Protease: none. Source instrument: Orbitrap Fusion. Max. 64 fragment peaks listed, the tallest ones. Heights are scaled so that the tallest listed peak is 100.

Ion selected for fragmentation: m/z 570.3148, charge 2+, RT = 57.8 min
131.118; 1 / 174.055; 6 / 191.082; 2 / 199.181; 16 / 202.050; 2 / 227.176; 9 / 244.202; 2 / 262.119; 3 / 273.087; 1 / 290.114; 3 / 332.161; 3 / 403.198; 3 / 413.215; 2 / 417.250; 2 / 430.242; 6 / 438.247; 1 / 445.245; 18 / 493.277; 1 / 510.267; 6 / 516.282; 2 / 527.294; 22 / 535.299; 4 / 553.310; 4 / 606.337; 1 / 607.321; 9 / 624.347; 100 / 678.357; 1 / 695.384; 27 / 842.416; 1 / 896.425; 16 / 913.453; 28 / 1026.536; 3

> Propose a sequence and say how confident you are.
LIAM(+15.99)AFLMLT 85%; alternatively IIAMSTIFIM 10%

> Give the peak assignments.
199.18 -> a2, 227.18 -> b2, 403.20 -> internal-IAM(+15.99)A, 417.25 -> a4, 445.25 -> b4, 516.28 -> b5, 606.34 -> y5-H2O, 624.35 -> y5, 695.38 -> y6, 842.42 -> y7, 913.45 -> y8, 1026.54 -> y9

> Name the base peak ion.
The signal at m/z 624.347 corresponds to y5, namely the last 5 residues (FLMLT), charge 1+.

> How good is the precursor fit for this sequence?
The calculated value is m/z 570.3138, and the resulting error is +1.8 ppm.

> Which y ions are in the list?
y5, y6, y7, y8 and y9.